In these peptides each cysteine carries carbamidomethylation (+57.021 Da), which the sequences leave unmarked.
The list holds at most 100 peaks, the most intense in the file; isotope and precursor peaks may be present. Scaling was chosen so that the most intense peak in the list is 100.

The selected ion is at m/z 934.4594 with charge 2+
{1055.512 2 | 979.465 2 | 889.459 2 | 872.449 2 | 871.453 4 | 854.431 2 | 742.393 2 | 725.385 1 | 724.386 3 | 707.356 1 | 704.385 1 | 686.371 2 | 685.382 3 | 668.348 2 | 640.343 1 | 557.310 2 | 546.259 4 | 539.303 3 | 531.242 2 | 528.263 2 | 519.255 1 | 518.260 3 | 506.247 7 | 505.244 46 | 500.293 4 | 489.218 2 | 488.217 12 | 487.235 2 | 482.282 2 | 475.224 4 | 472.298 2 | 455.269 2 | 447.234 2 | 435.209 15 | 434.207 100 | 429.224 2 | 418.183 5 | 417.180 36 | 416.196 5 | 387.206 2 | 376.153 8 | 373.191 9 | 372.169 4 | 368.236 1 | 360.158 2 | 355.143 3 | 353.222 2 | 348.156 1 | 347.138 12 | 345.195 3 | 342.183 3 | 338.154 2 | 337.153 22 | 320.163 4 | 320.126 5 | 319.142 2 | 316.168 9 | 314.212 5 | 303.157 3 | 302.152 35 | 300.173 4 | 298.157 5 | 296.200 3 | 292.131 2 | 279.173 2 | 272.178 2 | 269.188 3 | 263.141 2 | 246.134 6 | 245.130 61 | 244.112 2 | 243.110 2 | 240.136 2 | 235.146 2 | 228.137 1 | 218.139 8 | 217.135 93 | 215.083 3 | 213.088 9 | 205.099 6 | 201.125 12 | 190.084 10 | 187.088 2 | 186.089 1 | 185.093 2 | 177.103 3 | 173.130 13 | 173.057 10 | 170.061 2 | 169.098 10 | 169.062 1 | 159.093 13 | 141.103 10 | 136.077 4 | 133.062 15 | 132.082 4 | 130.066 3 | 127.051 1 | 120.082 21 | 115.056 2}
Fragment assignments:
immonium F 120.082
y(1) 133.062
immonium Y 136.077
int(AP-CO) 141.103
immonium W 159.093
int(AP) 169.098
y(2)-NH3 173.057
a(2) 173.130
int(GF-CO) 177.103
int(PD-CO) 185.093
int(GQ) 186.089
y(2) 190.084
b(2) 201.125
int(GF) 205.099
int(PD) 213.088
int(FP-CO) 217.135
int(FP-CO) isotope 218.139
int(YV-CO) 235.146
int(GQG) 243.110
int(FP) 245.130
int(FP) isotope 246.134
int(YV) 263.141
int(LW-CO) 272.178
b(3)-H2O 296.200
int(LW) 300.173
int(GFP) 302.152
int(GFP) isotope 303.157
b(3) 314.212
int(APF) 316.168
y(3)-H2O 319.142
y(3)-NH3 320.126
y(3) 337.153
y(3) isotope 338.154
int(FPD) 360.158
int(WGQ) 372.169
int(APFG) 373.191
int(PDY) 376.153
y(4)-H2O 416.196
y(4)-NH3 417.180
y(4)-NH3 isotope 418.183
y(4) 434.207
y(4) isotope 435.209
a(4) 472.298
int(PDYV) 475.224
b(4)-H2O 482.282
y(5)-NH3 488.217
y(5)-NH3 isotope 489.218
b(4) 500.293
y(5) 505.244
y(5) isotope 506.247
b(5)-H2O 539.303
int(PDYVA) 546.259
b(5) 557.310
b(6)-NH3 668.348
b(7)-H2O 724.386
b(7)-H2O isotope 725.385
b(7) 742.393
b(8)-H2O 871.453
b(8)-H2O isotope 872.449
b(8) 889.459
y(9) 979.465
Best candidate: SLLWGQGFPDYVAPFGN - confident, 99%
Modifications: none
Elemental formula: C90H122N20O24
Monoisotopic mass: 1866.8941 Da
Error: +5.4 ppm
Backbone bonds with an ion: 11 of 16
From protein: Tectonic-1 (TCTN1, Q2MV58)
Location: 460-476
Species: Homo sapiens
Residues the ladder does not order: S1-L2, Q6-G7, P9-V12

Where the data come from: Sampled organism(s): Homo sapiens. The experiment used HCD for fragmentation.